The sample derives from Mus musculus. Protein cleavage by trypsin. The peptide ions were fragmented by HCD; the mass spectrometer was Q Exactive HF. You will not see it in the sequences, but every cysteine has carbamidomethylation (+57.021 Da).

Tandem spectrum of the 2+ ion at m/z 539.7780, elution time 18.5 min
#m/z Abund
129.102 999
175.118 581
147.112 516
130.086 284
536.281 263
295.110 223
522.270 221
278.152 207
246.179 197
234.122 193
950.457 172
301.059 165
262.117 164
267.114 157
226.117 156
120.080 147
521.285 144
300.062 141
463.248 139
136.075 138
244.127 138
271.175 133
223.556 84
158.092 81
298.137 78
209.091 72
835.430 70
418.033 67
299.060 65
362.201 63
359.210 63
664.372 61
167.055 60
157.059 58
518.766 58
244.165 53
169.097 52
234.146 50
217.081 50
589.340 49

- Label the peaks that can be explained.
  y1 at 147.112, y2 at 234.146, y4 at 362.201, y5 at 463.248, y8 at 835.430, y9 at 950.457, b2 at 244.127, y1-H2O at 129.102, y1-NH3 at 130.086, b2-H2O at 226.117

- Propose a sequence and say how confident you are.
  KN[Deamidated]MQLTAGSK (0.99)

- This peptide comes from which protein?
  Pre-mRNA-splicing factor SPF27 (Bcas2, Q9D287), residues 168 to 177.